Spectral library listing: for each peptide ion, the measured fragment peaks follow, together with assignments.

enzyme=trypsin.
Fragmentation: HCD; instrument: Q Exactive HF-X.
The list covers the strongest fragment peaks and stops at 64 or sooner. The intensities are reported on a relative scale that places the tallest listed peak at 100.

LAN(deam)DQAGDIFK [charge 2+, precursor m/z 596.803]
101.073 | 18 "imm. Q"
110.073 | 29
120.083 | 42 "imm. F"
128.109 | 8
129.104 | 36 "y1-H2O"
130.088 | 21 "y1-NH3"
136.078 | 31
147.115 | 46 "y1"
157.136 | 100 "a2"
159.094 | 10
169.136 | 11
173.131 | 33
183.116 | 16
185.131 | 60 "b2"
185.168 | 30
187.147 | 8
197.132 | 14
199.182 | 9
201.126 | 38 "internal DI-CO"
213.163 | 11
215.143 | 16
216.101 | 7 "internal DQ-CO"
229.121 | 13 "internal DI"
231.065 | 10 "internal N(deam)D"
243.137 | 13
244.096 | 7 "internal DQ"
282.185 | 9
294.186 | 26 "y2"
300.936 | 7
302.103 | 11 "internal AN(deam)D"
359.125 | 9 "internal N(deam)DQ"
407.271 | 14 "y3"
419.209 | 8
452.258 | 9
473.225 | 8
540.264 | 14 "y10 2+"
553.308 | 12
557.291 | 14
571.283 | 12
579.320 | 31 "y5"
580.316 | 8
602.210 | 8
620.819 | 11
650.361 | 32 "y6"
735.392 | 9
736.387 | 10
737.372 | 10
755.367 | 9
759.410 | 10
761.394 | 18 "y7-NH3"
763.392 | 12
778.422 | 20 "y7"
834.464 | 8
835.462 | 10
891.432 | 10
892.436 | 18
893.445 | 24 "y8"
909.446 | 10
962.473 | 10
979.502 | 8
990.490 | 8
991.499 | 21
1008.478 | 78 "y9"
1079.516 | 33 "y10"
Estimated confidence: very high, 99%